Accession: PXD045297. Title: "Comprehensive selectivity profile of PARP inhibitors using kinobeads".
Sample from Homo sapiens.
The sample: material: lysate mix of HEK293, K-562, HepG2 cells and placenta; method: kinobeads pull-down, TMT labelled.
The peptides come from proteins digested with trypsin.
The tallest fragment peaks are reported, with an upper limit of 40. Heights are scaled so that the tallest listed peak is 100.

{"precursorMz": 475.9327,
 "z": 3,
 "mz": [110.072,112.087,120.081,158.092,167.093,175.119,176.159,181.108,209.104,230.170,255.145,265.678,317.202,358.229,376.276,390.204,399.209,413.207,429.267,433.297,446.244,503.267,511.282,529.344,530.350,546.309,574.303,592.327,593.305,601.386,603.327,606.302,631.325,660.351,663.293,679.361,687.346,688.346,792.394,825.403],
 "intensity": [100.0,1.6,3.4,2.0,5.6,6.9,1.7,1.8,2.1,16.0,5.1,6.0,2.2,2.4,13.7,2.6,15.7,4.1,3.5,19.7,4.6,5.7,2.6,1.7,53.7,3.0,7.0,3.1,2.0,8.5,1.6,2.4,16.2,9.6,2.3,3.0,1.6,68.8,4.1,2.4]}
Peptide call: (tmt)-SEGAGGHAPGK(tmt), probability 0.99
Modifications: a TMT 6/10/11-plex tag on the N-terminus and a TMT 6/10/11-plex tag on K11
Molecular formula: C55[13C]8H102N16[15N]2O19
Precursor error: -1.1 ppm
Bonds covered: 10 of 10
Protein match: 5'-AMP-activated protein kinase subunit beta-2 (PRKAB2, O43741)
Ions assigned: immonium H = 110.072, HA-CO internal = 181.108, HA internal = 209.104, tag ion = 230.170, y(3)²⁺ = 265.678, b(1) = 317.202, y(1) = 376.276, b(7)²⁺ = 413.207, y(2) = 433.297, b(2) = 446.244, b(3) = 503.267, y(3) = 530.350, a(4) = 546.309, b(4) = 574.303, y(4) = 601.386, a(5) = 603.327, b(5) = 631.325, a(6) = 660.351, b(6) = 688.346, b(7) = 825.403